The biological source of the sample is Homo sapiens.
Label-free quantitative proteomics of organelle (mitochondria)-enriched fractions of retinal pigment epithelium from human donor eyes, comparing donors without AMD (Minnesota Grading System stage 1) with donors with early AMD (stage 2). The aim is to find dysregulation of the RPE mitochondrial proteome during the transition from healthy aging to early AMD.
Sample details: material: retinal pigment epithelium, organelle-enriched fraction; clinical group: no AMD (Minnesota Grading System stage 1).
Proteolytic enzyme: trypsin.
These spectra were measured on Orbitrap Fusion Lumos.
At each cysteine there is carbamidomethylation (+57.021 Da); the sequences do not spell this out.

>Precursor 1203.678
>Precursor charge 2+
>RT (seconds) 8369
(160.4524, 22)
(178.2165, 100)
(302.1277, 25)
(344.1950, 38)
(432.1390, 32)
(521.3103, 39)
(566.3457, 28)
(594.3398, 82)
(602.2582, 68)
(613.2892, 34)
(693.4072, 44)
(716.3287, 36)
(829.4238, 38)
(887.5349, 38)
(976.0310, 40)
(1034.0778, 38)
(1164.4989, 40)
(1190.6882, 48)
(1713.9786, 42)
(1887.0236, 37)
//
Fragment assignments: 521.31 y4, 887.53 y8, 1713.98 y16, 344.20 b3 +VPF, 594.34 b5 +IH, 693.41 b6 +V, 1190.69 b11, 566.35 a5
Suggested sequence: VPFIHVGNQVVSELGPIVQFVK - 0.90
Mods: none
Molecular formula: C114H180N28O29
Theoretical neutral mass: 2405.3471 Da
Intensity explained: 41%
Cleavages seen: 6 of 21
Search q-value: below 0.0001
Source protein: Metaxin-2 (MTX2, O75431)
Location: 72-93
Species: Homo sapiens
Residues whose order the peaks leave open: V1-F3, I4-H5, G7-V11, S12-L14, G15-V18, Q19-K22